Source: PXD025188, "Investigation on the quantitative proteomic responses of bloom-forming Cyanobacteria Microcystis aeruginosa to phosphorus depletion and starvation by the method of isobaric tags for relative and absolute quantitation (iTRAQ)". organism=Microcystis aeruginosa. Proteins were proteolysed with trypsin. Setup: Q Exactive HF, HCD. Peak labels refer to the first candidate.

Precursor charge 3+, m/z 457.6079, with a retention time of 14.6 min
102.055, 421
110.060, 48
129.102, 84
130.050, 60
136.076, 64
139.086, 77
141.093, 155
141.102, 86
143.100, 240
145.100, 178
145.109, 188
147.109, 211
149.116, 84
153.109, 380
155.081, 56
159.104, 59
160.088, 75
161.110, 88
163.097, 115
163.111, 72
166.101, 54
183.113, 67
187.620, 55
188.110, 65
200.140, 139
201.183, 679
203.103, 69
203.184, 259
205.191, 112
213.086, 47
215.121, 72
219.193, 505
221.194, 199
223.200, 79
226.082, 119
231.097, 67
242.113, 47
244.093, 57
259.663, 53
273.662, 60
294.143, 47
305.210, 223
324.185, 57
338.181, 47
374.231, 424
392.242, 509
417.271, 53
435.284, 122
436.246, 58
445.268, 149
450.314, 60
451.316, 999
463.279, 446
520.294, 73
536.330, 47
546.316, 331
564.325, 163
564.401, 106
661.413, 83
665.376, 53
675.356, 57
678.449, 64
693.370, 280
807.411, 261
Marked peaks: 451.32 y1, 392.24 b1, 463.28 b2, 102.06 E immonium, 546.32 b3-18, 693.37 b4, 807.41 b5, 305.21 cleaved tag, 564.33 b3, 445.27 b2-18, 435.28 a2, 564.40 y2, 661.41 y3-17, 678.45 y3, 675.36 b4-18, 665.38 a4, 536.33 a3
Rank 1: [iTRAQ8plex]-SATENLK[iTRAQ8plex]
Assignment confidence: 0.99
Formula: C45[13C]14H103N15[15N]2O19; Calculated monoisotopic mass: 1369.8027 Da; Explained intensity: 42%; Backbone bonds with an ion: 6 of 6; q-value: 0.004; Stretches of unproven order: none